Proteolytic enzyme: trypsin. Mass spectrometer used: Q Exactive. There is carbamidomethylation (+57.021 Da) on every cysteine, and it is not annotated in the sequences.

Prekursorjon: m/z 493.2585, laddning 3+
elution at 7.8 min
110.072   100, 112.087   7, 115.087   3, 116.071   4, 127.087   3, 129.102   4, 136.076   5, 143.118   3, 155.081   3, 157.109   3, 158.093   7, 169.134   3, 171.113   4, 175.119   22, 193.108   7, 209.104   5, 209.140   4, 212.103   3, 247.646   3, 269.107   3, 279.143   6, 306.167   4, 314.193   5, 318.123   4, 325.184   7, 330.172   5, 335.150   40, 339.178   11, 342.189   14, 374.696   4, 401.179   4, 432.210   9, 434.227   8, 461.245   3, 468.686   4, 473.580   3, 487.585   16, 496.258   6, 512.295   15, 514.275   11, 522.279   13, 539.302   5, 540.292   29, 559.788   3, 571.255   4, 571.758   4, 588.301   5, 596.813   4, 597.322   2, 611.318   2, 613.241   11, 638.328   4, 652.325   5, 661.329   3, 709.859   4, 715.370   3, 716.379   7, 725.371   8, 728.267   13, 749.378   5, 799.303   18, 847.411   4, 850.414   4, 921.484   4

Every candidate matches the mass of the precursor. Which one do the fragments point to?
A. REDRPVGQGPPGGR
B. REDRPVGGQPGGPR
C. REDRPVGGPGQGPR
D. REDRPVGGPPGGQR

Pick D, REDRPVGGPPGGQR. Matched b and y ions stand at 11 for A, 13 for B, 14 for C and 16 for D.

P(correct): 99%
Peak annotations: R-NH3 immonium = 112.087 | y1-H2O = 157.109 | y1-NH3 = 158.093 | y1 = 175.119 | int. GGP = 212.103 | b4^2 = 279.143 | y6^2 = 306.167 | b3 = 401.179 | b8^2 = 434.227 | y10^2 = 461.245 | precursor-NH3^3 = 487.585 | y5 = 514.275 | b10-H2O^2 = 522.279 | y11^2 = 539.302 | b11^2 = 559.788 | b12^2 = 588.301 | y12^2 = 596.813 | y6 = 611.318 | b13^2 = 652.325 | y13^2 = 661.329 | y8 = 725.371 | b8-NH3 = 850.414 | y10 = 921.484
Likely also present: RGGAPTHADYDCR (3+), giving y2 = 335.150 | b4 = 342.189 | b6 = 540.292 | y4 = 613.241 | y5 = 728.267 | y6 = 799.303